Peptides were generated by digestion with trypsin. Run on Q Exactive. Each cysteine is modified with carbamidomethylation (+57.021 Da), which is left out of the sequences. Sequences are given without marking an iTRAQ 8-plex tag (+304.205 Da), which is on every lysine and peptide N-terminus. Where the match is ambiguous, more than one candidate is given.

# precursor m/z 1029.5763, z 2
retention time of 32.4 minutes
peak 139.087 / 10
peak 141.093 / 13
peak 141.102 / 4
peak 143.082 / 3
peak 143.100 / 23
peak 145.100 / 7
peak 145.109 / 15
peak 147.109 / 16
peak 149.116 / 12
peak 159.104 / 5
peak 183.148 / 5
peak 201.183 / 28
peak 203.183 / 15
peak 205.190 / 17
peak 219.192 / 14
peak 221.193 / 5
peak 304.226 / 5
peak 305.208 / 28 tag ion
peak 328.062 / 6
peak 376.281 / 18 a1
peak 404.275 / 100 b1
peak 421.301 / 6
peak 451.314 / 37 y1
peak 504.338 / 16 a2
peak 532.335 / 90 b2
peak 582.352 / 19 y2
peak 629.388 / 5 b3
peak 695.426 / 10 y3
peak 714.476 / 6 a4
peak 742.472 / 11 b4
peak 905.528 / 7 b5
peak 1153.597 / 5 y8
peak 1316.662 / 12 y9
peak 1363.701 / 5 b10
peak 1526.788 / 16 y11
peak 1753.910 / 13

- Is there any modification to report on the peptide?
  No.

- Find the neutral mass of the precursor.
  Neutral mass = 2 × (m/z − 1.00728) = 2057.138 Da.

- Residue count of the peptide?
  The peptide has 13 residues.

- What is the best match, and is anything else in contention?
  VQPIYGGTNEIMK
Confidence: very high